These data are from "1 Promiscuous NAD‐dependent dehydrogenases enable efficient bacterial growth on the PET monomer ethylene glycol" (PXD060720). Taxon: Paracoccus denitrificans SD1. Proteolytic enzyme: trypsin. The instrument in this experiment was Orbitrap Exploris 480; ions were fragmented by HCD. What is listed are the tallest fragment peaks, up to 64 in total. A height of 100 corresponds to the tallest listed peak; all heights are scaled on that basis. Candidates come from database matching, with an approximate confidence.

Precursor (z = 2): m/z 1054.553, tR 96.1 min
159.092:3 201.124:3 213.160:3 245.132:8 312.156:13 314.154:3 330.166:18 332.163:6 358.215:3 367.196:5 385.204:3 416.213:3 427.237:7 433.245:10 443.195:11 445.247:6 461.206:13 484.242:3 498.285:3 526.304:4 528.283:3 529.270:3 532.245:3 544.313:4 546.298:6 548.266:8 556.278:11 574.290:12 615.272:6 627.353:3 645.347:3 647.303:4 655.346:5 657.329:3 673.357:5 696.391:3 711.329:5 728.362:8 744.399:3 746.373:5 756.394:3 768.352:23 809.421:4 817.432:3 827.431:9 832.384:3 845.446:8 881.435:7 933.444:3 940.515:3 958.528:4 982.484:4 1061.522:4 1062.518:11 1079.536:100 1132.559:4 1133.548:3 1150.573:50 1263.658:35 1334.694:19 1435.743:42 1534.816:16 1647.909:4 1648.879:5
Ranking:
  ESLMLVTALAPTIGYDNATK | 0.99
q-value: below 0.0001
Protein match: Fumarate hydratase class II (fumC, A1B3A9)
Order taken from the database: E1-L3, N17-K20
Peak labels:
159.092 3 ?
201.124 3 int. SL
213.160 3 int. LV
245.132 8 int. LM
312.156 13 b3-18
314.154 3 int. SLM-18
330.166 18 b3
332.163 6 int. SLM
358.215 3 int. LML
367.196 5 ?
385.204 3 ?
416.213 3 y4-17
427.237 7 ?
433.245 10 y4
443.195 11 b4-18
445.247 6 int. SLML
461.206 13 b4
484.242 3 ?
498.285 3 ?
526.304 4 ?
528.283 3 ?
529.270 3 ?
532.245 3 ?
544.313 4 ?
546.298 6 a5
548.266 8 y5
556.278 11 b5-18
574.290 12 b5
615.272 6 ?
627.353 3 ?
645.347 3 ?
647.303 4 int. PTIGYD
655.346 5 b6-18
657.329 3 ?
673.357 5 b6
696.391 3 ?
711.329 5 y6
728.362 8 ?
744.399 3 ?
746.373 5 ?
756.394 3 b7-18
768.352 23 y7
809.421 4 ?
817.432 3 ?
827.431 9 b8-18
832.384 3 ?
845.446 8 b8
881.435 7 y8
933.444 3 ?
940.515 3 b9-18
958.528 4 b9
982.484 4 y9
1061.522 4 y10-18
1062.518 11 y10-17
1079.536 100 y10
1132.559 4 y11-18
1133.548 3 y11-17
1150.573 50 y11
1263.658 35 y12
1334.694 19 y13
1435.743 42 y14
1534.816 16 y15
1647.909 4 y16
1648.879 5 ?